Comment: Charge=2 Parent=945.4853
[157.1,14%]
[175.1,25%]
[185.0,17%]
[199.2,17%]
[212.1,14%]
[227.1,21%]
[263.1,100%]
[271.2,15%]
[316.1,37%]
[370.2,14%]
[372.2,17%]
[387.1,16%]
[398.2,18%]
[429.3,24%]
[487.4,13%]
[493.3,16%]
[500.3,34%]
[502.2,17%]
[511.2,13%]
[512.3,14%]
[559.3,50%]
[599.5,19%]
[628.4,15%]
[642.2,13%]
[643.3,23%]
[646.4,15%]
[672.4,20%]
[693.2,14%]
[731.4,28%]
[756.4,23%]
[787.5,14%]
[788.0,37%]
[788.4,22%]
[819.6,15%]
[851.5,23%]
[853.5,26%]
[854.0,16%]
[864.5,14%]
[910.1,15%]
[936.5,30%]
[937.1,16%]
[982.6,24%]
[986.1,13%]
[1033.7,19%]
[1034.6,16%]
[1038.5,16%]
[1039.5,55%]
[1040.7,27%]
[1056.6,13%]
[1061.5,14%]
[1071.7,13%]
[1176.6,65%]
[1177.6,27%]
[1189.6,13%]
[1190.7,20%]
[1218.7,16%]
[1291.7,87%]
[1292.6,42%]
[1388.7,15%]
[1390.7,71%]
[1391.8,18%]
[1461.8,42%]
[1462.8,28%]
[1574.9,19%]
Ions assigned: 175.1 = y1 +R, 502.2 = y4 +PTE, 559.3 = y5 +G, 672.4 = y6 +L, 819.6 = y7 +F, 982.6 = y8 +Y, 1039.5 = y9 +G, 1176.6 = y10 +H, 1291.7 = y11 +D, 646.4 = y11++, 1390.7 = y12 +V, 1461.8 = y13 +A, 731.4 = y13++, 1574.9 = y14 +L, 788.0 = y14++, 853.5 = y15++ +M, 910.1 = y16++ +L, 316.1 = b3 +ALM, 429.3 = b4 +L, 500.3 = b5 +A, 599.5 = b6 +V, 851.5 = b8 +DH, 1218.7 = b11 +GYF, 1388.7 = b13 +LG, 1190.7 = a11, 157.1 = y1-H2O or a2, 936.5 = parent-H2O++, 1040.7 = y9 13C, 1177.6 = y10 13C, 1292.6 = y11 13C, 1391.8 = y12 13C, 1462.8 = y13 13C
First choice: ALMLAVDHGYFLGPTER (very high)
Chemical formula: C86H132N22O24S
Precursor mass error: +2.9 ppm
Bond coverage: 14 of 16
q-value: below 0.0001
Protein match: Fructose-bisphosphate aldolase (Nmar_1078, A9A4J6)
Location: 20-36
Organism: Nitrosopumilus maritimus
Measured neutral mass: 1888.956 Da
Stretches of unproven order: P14-E16

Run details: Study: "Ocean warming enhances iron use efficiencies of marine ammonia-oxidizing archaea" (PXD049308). Sample species: Nitrosopumilus maritimus SCM1. Sample details: strain: SCM1; material: whole cells; medium: trace metal clean medium with 1 mM ammonia. Cleaved with trypsin. Mass spectrometer used: Orbitrap Fusion. MS2 resolution: low (0.5 m/z tolerance).